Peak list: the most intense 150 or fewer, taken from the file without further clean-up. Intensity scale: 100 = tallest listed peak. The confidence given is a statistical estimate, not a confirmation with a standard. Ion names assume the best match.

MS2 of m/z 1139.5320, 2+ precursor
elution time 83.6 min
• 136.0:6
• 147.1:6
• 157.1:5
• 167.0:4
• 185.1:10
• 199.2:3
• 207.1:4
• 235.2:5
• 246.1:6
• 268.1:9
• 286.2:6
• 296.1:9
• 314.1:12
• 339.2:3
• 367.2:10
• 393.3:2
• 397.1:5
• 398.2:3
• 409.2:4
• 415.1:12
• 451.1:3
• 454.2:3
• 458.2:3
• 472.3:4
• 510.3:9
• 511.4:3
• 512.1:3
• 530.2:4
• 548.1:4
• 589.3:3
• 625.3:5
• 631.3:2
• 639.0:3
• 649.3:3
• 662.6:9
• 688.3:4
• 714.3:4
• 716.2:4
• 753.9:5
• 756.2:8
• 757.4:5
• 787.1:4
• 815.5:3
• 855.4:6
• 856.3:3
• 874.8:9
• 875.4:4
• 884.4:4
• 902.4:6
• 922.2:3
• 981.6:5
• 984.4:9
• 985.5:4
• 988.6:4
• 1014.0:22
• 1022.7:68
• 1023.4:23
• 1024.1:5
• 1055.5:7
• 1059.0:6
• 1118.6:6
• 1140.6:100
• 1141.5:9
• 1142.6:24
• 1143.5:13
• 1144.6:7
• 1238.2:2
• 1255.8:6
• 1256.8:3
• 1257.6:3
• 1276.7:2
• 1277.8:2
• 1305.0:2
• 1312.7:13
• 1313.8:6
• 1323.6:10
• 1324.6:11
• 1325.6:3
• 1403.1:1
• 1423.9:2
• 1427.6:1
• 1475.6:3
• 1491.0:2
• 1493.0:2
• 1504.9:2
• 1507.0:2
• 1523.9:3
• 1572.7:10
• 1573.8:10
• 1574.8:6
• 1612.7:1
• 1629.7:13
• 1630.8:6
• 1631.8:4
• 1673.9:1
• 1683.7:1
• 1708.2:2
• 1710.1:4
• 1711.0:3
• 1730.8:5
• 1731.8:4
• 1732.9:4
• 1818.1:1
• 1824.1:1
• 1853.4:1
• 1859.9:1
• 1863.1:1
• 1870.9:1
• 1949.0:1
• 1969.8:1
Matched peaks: 1022.7 [y19++], 1142.6 [y10+], 1312.7 [y12+], 1143.5 [y10+ M+1], 1629.7 [y15+], 314.1 [b3-H2O+], 1573.8 [y14+ M+1], 1572.7 [y14+], 984.4 [y8+], 510.3 [y4+], 756.2 [y6+], 1055.5 [y9+], 246.1 [y2+], 1255.8 [y11+], 147.1 [y1+], 1313.8 [y12+ M+1], 855.4 [y7+], 1630.8 [y15+ M+1], 235.2 [b2+], 625.3 [y5+], 757.4 [y6+ M+1], 1730.8 [y16+], 409.2 [y3+], 207.1 [a2+], 787.1 [y14++], 985.5 [y8+ M+1], 548.1 [b5+], 688.3 [b7-H2O+], 530.2 [b5-H2O+], 1731.8 [y16+ M+1], 815.5 [y15++], 856.3 [y7+ M+1], 511.4 [y4+ M+1], 649.3 [b6+], 1475.6 [y13+], 1256.8 [y11+ M+1], 631.3 [b6-H2O+], 1276.7 [b13-H2O+], 1612.7 [y15-NH3+]
Leading candidate: YAPSETGPYGISAEVMDTYVK, 99%
PTMs: none
Chemical formula: C102H152N22O35S
Explained intensity: 42%
Cleavages seen: 17 of 20
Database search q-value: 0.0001
Measured neutral mass: 2277.049 Da

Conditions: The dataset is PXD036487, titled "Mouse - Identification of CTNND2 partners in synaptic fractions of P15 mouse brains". Species of origin: Mus musculus. Sample details: strain: Swiss; material: brain synaptic membrane fraction; time: postnatal day 15. Digestion was done with trypsin. Spectra from Orbitrap Fusion, fragmentation method HCD. Expect fragment mass errors of up to 0.5 m/z.